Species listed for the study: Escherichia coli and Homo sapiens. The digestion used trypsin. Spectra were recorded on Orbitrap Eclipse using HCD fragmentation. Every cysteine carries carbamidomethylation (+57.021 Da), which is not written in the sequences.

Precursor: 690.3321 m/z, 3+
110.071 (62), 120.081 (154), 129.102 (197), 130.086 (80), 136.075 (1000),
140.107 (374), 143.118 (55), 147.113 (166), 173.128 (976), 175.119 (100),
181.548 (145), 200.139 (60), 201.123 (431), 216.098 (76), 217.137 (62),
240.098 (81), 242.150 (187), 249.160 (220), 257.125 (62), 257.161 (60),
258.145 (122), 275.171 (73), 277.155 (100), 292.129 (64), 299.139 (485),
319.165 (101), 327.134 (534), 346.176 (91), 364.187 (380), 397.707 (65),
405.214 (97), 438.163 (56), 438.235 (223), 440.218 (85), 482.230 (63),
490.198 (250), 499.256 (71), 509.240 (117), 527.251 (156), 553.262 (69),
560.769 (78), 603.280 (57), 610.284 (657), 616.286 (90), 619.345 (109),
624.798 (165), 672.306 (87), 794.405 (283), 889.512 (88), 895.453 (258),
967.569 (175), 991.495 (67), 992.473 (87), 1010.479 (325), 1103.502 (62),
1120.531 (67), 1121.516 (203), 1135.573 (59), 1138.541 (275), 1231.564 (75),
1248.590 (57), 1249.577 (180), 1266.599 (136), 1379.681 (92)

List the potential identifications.
SLYYYIQQDTK[+56.0262]GDYQK
ID confidence: 0.90

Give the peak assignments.
y1+ +K at 147.113; y2+ +Q at 275.171; y3+ +Y at 438.235; y4+ +D at 553.262; y5+ +G at 610.284; y6+ +K[+56.0262] at 794.405; y6++ at 397.707; y7+ +T at 895.453; y8+ +D at 1010.479; y9+ +Q at 1138.541; y10+ +Q at 1266.599; y11+ +I at 1379.681; b2+ +SL at 201.123; b3+ +Y at 364.187; b4+ +Y at 527.251; y1-H2O+ at 129.102; y1-NH3+ at 130.086; y2-H2O+ at 257.161; y2-NH3+ at 258.145; y8-H2O+ at 992.473; y9-H2O+ at 1120.531; y9-NH3+ at 1121.516; y9-H2O++ at 560.769; y10-H2O+ at 1248.590; y10-NH3+ at 1249.577; y10-H2O++ at 624.798; b3-H2O+ at 346.176; b4-H2O+ at 509.240; b5-H2O+ at 672.306; a2+ at 173.128; a4+ at 499.256; int. IQ at 242.150; int. LY-CO at 249.160; int. QQ at 257.125; int. LY at 277.155; int. YQ at 292.129; int. YY-CO at 299.139; int. YY at 327.134; int. YIQ at 405.214; int. LYY at 440.218; int. YYY at 490.198; int. LYYY at 603.280; immonium Y at 136.075

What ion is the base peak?
What appears at m/z 136.075 is immonium Y, namely the immonium ion of tyrosine.